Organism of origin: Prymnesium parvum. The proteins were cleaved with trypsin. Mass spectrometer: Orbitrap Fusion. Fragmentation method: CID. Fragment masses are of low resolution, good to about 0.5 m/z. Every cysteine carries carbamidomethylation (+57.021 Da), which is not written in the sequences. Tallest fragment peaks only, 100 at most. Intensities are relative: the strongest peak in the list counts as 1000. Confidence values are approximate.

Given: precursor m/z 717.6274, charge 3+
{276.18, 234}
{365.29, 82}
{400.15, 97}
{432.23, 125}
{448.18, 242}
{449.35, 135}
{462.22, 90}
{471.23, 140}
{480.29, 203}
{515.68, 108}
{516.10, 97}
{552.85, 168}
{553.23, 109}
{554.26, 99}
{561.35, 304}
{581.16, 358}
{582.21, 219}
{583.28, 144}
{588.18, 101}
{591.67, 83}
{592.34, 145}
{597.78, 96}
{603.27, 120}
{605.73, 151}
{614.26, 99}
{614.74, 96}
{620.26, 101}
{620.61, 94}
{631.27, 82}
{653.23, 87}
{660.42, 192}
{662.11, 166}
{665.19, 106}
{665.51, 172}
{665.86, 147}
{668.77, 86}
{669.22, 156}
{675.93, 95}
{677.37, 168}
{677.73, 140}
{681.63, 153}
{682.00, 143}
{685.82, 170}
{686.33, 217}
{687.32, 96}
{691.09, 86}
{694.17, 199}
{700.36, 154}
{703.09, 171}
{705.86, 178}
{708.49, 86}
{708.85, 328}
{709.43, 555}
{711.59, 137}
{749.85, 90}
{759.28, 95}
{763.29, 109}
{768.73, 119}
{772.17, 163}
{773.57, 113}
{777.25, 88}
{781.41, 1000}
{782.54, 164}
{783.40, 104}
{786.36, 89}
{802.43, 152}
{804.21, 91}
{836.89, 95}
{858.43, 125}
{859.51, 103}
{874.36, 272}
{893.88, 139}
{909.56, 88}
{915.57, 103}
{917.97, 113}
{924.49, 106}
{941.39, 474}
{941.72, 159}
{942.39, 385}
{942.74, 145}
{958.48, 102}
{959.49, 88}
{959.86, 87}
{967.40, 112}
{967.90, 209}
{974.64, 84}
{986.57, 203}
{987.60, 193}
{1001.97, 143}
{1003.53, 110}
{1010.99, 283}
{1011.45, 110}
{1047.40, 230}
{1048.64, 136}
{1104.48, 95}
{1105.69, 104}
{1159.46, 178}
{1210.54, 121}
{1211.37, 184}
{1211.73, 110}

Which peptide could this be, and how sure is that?
MSVYHADNEYCSLTDMSK - 99%

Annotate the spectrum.
365.29: y3 | 480.29: y4 | 552.85: y9(2+) | 581.16: y5 | 605.73: b10(2+) | 685.82: b11(2+) | 694.17: y6 | 781.41: y7 | 782.54: y7 13C | 804.21: b7 | 893.88: b15(2+) | 941.39: y8 | 1047.40: b9 | 1104.48: y9 | 1210.54: b10

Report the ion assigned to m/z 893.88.
That peak, m/z 893.88, is b15(2+): the first 15 residues (MSVYHADNEYCSLTD), charge 2+.

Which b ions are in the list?
b7, b9, b10, b11 and b15.

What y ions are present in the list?
y3, y4, y5, y6, y7, y8 and y9.